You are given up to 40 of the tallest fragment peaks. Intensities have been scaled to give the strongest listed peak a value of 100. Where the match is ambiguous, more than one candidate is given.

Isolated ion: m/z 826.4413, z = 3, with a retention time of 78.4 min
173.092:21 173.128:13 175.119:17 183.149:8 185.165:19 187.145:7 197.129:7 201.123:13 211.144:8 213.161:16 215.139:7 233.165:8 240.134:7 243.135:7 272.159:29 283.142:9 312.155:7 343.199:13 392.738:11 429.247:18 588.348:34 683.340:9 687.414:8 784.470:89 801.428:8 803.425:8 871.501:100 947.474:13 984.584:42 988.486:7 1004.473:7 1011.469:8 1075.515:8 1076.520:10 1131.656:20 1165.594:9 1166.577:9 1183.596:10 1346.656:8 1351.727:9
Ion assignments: 175.119 -> y1 | 588.348 -> y6 | 687.414 -> y7 | 784.470 -> y8 | 392.738 -> y8^2+ | 871.501 -> y9 | 984.584 -> y10 | 1131.656 -> y11 | 1351.727 -> y13 | 173.092 -> b2 | 272.159 -> b3 | 343.199 -> b4 | 1183.596 -> b12 | 1346.656 -> b13 | 1165.594 -> b12-18 | 1166.577 -> b12-17 | 173.128 -> int(IS-28) | 187.145 -> int(TI-28) | 197.129 -> int(PV) | 201.123 -> int(IS) | 215.139 -> int(TI) | 683.340 -> int(PTIQNE)
Call: TAVAPTIQNETGYFISPVSAAALR (firm)
Error: +2.4 ppm
Matched intensity: 73%
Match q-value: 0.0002
Organism: Dreissena polymorpha
Neutral mass: 2476.302 Da

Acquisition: In terms of species, the sample is from Dreissena polymorpha. For digestion, trypsin was used. Spectra were acquired on Q Exactive.